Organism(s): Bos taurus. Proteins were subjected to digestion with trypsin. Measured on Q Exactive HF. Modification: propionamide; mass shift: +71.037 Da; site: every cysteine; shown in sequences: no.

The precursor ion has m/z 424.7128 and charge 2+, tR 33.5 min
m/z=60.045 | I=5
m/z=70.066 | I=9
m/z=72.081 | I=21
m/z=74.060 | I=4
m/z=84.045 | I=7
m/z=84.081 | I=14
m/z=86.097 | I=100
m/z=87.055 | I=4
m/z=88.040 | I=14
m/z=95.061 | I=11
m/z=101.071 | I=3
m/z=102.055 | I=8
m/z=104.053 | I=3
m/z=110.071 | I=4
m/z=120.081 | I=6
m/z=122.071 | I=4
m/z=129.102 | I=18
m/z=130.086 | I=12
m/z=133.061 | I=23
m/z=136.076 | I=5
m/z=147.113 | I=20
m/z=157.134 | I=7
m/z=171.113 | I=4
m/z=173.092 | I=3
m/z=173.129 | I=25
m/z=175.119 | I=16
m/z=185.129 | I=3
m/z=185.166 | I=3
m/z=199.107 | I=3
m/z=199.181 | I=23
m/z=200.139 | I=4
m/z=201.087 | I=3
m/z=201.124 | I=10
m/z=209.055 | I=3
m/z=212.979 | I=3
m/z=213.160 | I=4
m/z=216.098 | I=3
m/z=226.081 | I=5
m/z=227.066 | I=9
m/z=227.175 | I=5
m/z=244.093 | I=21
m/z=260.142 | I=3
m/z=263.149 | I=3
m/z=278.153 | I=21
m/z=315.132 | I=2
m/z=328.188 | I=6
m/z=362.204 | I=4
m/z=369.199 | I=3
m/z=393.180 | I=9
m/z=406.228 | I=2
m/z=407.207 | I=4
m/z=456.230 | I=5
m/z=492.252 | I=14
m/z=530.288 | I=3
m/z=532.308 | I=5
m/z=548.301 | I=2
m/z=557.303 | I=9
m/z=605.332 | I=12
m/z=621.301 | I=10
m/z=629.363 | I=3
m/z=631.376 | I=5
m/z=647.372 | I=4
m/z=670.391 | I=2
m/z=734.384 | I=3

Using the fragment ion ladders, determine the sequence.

With a charge of 2+, the precursor at m/z 424.7128 amounts to 847.411 Da as a neutral molecule.

y series, C-terminal residue first, counted from water plus a proton (19.018):
y1 147.113: +128.095 = K
y2 278.153: +131.040 = M
y3 393.180: +115.027 = D
y4 492.252: +99.072 = V
y5 605.332: +113.080 = L/I
From the final y ion to the full peptide (MH+): 243.09 = maybe D + Q, or E + N, or G + W; order not shown

Together the steps give [gap 243.09]LVDMK, with each open stretch written as its mass. Read L as L or I.

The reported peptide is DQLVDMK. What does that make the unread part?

Gap 243.09 -> DQ (243.086)
Total: 847.411 Da calculated, 847.411 Da from the precursor.

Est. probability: 0.99
Peak labels: 147.113 (y(1)); 278.153 (y(2)); 393.180 (y(3)); 492.252 (y(4)); 605.332 (y(5)); 244.093 (b(2)); 129.102 (y(1)-H2O); 130.086 (y(1)-NH3); 260.142 (y(2)-H2O); 226.081 (b(2)-H2O); 227.066 (b(2)-NH3); 88.040 (a(1)); 216.098 (a(2)); 185.166 (internal LV-CO); 213.160 (internal LV); 328.188 (internal LVD); 72.081 (V immonium); 84.045 (Q-NH3 immonium); 84.081 (K-NH3 immonium); 86.097 (L/I immonium); 101.071 (Q immonium); 104.053 (M immonium)